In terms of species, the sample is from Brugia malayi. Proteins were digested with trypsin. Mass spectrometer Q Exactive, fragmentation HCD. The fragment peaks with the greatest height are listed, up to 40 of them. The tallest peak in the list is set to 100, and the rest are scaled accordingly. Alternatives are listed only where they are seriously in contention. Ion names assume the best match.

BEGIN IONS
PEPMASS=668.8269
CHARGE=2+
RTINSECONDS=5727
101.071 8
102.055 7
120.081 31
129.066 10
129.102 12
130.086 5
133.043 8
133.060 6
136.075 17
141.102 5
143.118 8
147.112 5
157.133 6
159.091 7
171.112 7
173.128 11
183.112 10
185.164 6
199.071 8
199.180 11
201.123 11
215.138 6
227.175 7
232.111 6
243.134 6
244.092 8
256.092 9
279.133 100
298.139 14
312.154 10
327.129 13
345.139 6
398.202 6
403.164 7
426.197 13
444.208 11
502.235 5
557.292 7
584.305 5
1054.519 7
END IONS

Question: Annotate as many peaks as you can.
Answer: 279.133 = y2 +PY, 129.066 = b2 +AG, 244.092 = b3 +D, 345.139 = b4 +T, 444.208 = b5 +V, 557.292 = b6 +I, 327.129 = b4-H2O, 426.197 = b5-H2O, 101.071 = a2, 173.128 = int TV-CO, 183.112 = int TV-H2O, 199.180 = int IL-CO, 201.123 = int TV, 215.138 = int LE-CO, 227.175 = int IL, 243.134 = int LE, 403.164 = int LEC(cam), 502.235 = int LEC(cam)V, 102.055 = immonium E, 133.043 = immonium C(cam), 136.075 = immonium Y

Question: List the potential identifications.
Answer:
1. AGDTVILEC(cam)VPY: 0.99

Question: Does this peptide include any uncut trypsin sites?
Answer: No site was missed.

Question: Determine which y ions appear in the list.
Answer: y2.